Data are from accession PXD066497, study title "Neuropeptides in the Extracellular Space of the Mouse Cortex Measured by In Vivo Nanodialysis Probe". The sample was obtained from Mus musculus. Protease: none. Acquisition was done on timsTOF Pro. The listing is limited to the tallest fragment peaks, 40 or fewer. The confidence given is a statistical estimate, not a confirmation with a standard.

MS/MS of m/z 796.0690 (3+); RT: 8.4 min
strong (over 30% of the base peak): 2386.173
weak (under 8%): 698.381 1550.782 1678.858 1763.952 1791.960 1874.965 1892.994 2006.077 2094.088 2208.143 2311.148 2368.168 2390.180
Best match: AMERFGSRNGKTSKKITISDCG, probability 90%
Formula: C98H168N32O33S2
Precursor error: -1.7 ppm
Bond coverage: 7 of 21
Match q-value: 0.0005
Organism: Mus musculus
Order not fixed by the main ion series: A1-K14, S19-D20
Ion assignments:
m/z 1550.782: b14
m/z 1678.858: b15
m/z 1763.952: a16
m/z 1791.960: b16
m/z 1874.965: b17-H2O
m/z 1892.994: b17
m/z 2006.077: b18
m/z 2208.143: b20
m/z 2311.148: b21
m/z 2386.173: p